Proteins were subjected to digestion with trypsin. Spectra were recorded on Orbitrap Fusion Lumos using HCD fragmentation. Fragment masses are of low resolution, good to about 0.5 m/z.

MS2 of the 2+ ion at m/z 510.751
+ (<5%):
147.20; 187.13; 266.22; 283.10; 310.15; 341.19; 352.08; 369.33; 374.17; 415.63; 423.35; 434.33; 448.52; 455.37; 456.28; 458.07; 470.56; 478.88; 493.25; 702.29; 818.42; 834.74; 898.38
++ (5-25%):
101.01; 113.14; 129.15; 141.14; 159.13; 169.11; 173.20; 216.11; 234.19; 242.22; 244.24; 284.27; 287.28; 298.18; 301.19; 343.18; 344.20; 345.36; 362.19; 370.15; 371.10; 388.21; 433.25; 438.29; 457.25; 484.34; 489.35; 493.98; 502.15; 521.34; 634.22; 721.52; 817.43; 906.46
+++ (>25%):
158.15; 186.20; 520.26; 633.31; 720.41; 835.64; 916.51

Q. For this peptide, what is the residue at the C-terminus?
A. K (lysine).

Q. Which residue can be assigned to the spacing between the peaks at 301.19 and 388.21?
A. Observed difference: 87.02. Matching residue: serine (S). Residue mass: 87.03.

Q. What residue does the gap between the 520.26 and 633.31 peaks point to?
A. Gap 113.05: leucine or isoleucine (L/I), residue mass 113.08.

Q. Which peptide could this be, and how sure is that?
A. NADSISAQSK (0.99)

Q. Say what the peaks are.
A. 129.15 is y1-H2O, 147.20 is y1, 158.15 is a2, 169.11 is b2-NH3, 186.20 is b2, 216.11 is y2-H2O, 234.19 is y2, 283.10 is b3-H2O, 301.19 is b3, 344.20 is y3-H2O, 362.19 is y3, 370.15 is b4-H2O, 388.21 is b4, 433.25 is y4, 434.33 is y4 isotope, 520.26 is y5, 521.34 is y5 isotope, 633.31 is y6, 634.22 is y6 isotope, 720.41 is y7, 721.52 is y7 isotope, 817.43 is y8-H2O, 835.64 is y8, 906.46 is y9

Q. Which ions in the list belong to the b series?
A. b2, b3 and b4.

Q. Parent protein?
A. SLIT-ROBO Rho GTPase-activating protein 2 (SRGAP2, O75044, Homo sapiens), residues 171 to 180; it is shared, with other genes numbering 2.

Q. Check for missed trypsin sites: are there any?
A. None present.

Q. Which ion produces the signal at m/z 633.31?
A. Ion y6 is the peak at m/z 633.31: the last 6 residues (ISAQSK), charge 1+.